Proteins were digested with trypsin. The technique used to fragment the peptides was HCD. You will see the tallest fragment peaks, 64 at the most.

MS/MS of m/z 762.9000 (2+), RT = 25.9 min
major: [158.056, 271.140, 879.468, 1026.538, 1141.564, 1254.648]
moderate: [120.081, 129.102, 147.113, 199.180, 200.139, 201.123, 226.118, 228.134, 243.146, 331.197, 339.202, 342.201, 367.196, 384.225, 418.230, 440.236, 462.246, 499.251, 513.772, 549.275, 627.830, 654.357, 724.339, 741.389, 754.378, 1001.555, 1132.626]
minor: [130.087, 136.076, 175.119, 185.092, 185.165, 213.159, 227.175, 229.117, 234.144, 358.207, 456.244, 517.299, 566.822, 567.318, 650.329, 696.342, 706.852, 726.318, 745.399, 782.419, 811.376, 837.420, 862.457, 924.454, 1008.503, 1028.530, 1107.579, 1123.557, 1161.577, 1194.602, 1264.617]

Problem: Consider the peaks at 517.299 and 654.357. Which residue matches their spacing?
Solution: It works out to 137.058, which fits histidine (H) (residue mass 137.059).

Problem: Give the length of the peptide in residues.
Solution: Residues: 13.

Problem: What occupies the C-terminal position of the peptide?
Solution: Lysine, K.

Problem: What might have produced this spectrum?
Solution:
* (+43.01)-NILDFPQHVSPSK: 90%

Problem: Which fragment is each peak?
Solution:
120.081 immonium F
129.102 y1-H2O
130.087 y1-NH3
147.113 y1
158.056 b1
185.092 internal SP
199.180 internal IL-CO
201.123 internal LD-CO
226.118 internal PQ
227.175 internal IL
229.117 internal LD
234.144 y2
243.146 a2
271.140 b2
331.197 y3
342.201 internal ILD
367.196 b3-NH3
384.225 b3
418.230 y4
440.236 y8^2
462.246 internal PQHV
499.251 b4
513.772 y9^2
517.299 y5
549.275 internal PQHVS
627.830 y11^2
654.357 y6
754.378 precursor-NH3^2
782.419 y7
879.468 y8
1026.538 y9
1123.557 y10-H2O
1141.564 y10
1254.648 y11

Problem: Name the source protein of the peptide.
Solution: Thimet oligopeptidase (THOP1, P52888), residues 80 to 92.

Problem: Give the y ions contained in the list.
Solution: y1, y2, y3, y4, y5, y6, y7, y8, y9, y10 and y11.